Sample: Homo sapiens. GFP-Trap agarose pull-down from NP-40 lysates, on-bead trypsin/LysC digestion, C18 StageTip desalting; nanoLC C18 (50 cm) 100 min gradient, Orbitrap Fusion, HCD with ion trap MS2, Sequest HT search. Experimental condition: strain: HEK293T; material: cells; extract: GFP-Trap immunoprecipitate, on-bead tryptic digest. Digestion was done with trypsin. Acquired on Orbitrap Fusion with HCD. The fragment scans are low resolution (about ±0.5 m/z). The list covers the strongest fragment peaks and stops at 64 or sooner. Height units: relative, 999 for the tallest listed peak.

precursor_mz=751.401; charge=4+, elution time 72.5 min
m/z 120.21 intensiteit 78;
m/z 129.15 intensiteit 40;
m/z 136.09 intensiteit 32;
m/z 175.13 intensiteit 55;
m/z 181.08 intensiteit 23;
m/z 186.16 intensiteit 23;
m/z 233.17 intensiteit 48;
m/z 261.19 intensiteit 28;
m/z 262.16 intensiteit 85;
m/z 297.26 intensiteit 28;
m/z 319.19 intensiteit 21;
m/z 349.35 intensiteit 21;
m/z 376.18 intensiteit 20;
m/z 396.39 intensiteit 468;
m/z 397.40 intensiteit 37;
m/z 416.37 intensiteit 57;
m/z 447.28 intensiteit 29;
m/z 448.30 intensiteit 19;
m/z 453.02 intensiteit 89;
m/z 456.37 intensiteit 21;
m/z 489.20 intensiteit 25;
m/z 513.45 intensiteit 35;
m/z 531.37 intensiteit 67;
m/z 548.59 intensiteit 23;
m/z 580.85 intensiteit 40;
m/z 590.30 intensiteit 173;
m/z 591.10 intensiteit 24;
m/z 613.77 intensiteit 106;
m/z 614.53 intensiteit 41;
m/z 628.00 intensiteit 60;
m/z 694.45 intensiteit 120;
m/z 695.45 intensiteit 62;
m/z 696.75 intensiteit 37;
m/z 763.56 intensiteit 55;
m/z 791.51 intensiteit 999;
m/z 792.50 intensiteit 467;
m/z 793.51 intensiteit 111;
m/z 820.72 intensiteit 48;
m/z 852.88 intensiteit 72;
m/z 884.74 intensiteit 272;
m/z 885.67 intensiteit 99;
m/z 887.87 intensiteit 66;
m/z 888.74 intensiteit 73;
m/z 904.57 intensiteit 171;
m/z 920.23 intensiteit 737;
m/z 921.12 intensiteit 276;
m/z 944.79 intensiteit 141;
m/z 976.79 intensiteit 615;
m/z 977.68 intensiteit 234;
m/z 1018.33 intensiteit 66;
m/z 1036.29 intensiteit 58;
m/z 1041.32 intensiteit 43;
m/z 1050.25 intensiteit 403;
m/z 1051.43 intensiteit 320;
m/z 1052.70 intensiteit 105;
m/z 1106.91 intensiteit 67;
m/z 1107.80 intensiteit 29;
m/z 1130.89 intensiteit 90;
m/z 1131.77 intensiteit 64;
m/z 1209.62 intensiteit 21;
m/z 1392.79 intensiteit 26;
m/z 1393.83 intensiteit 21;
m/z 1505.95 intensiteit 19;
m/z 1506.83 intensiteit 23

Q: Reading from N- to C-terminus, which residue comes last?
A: Arginine, symbol R.

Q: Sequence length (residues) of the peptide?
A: It has 26 residues.

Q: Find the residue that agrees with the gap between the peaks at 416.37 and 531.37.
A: The gap comes to 115.00. The residue that fits is aspartate (D), residue mass 115.03.

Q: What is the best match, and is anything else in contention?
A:
1. NM[Oxidation]GKPAQPALSREELEALFLPYDLKR (99%)

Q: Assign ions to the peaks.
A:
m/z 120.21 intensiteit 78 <imm F>;
m/z 129.15 intensiteit 40 <unknown>;
m/z 136.09 intensiteit 32 <imm Y>;
m/z 175.13 intensiteit 55 <y1>;
m/z 181.08 intensiteit 23 <unknown>;
m/z 186.16 intensiteit 23 <unknown>;
m/z 233.17 intensiteit 48 <unknown>;
m/z 261.19 intensiteit 28 <unknown>;
m/z 262.16 intensiteit 85 <b2>;
m/z 297.26 intensiteit 28 <unknown>;
m/z 319.19 intensiteit 21 <b3>;
m/z 349.35 intensiteit 21 <unknown>;
m/z 376.18 intensiteit 20 <unknown>;
m/z 396.39 intensiteit 468 <y6^2+>;
m/z 397.40 intensiteit 37 <unknown>;
m/z 416.37 intensiteit 57 <y3>;
m/z 447.28 intensiteit 29 <b4>;
m/z 448.30 intensiteit 19 <unknown>;
m/z 453.02 intensiteit 89 <y7^2+>;
m/z 456.37 intensiteit 21 <b9^2+>;
m/z 489.20 intensiteit 25 <unknown>;
m/z 513.45 intensiteit 35 <unknown>;
m/z 531.37 intensiteit 67 <y4>;
m/z 548.59 intensiteit 23 <unknown>;
m/z 580.85 intensiteit 40 <unknown>;
m/z 590.30 intensiteit 173 <b16^3+>;
m/z 591.10 intensiteit 24 <unknown>;
m/z 613.77 intensiteit 106 <b17^3+>;
m/z 614.53 intensiteit 41 <unknown>;
m/z 628.00 intensiteit 60 <unknown>;
m/z 694.45 intensiteit 120 <y5>;
m/z 695.45 intensiteit 62 <y5 isotope>;
m/z 696.75 intensiteit 37 <unknown>;
m/z 763.56 intensiteit 55 <b14^2+>;
m/z 791.51 intensiteit 999 <y6>;
m/z 792.50 intensiteit 467 <y6 isotope>;
m/z 793.51 intensiteit 111 <unknown>;
m/z 820.72 intensiteit 48 <unknown>;
m/z 852.88 intensiteit 72 <unknown>;
m/z 884.74 intensiteit 272 <b16^2+>;
m/z 885.67 intensiteit 99 <unknown>;
m/z 887.87 intensiteit 66 <unknown>;
m/z 888.74 intensiteit 73 <unknown>;
m/z 904.57 intensiteit 171 <y7>;
m/z 920.23 intensiteit 737 <b17^2+>;
m/z 921.12 intensiteit 276 <unknown>;
m/z 944.79 intensiteit 141 <unknown>;
m/z 976.79 intensiteit 615 <b18^2+>;
m/z 977.68 intensiteit 234 <unknown>;
m/z 1018.33 intensiteit 66 <unknown>;
m/z 1036.29 intensiteit 58 <unknown>;
m/z 1041.32 intensiteit 43 <unknown>;
m/z 1050.25 intensiteit 403 <b19^2+>;
m/z 1051.43 intensiteit 320 <unknown>;
m/z 1052.70 intensiteit 105 <unknown>;
m/z 1106.91 intensiteit 67 <b20^2+>;
m/z 1107.80 intensiteit 29 <unknown>;
m/z 1130.89 intensiteit 90 <y19^2+>;
m/z 1131.77 intensiteit 64 <unknown>;
m/z 1209.62 intensiteit 21 <unknown>;
m/z 1392.79 intensiteit 26 <unknown>;
m/z 1393.83 intensiteit 21 <unknown>;
m/z 1505.95 intensiteit 19 <unknown>;
m/z 1506.83 intensiteit 23 <unknown>

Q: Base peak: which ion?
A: The ion observed at m/z 791.51 is y6. It represents the last 6 residues (PYDLKR), charge 1+.

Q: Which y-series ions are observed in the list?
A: y1, y3, y4, y5, y6, y7 and y19.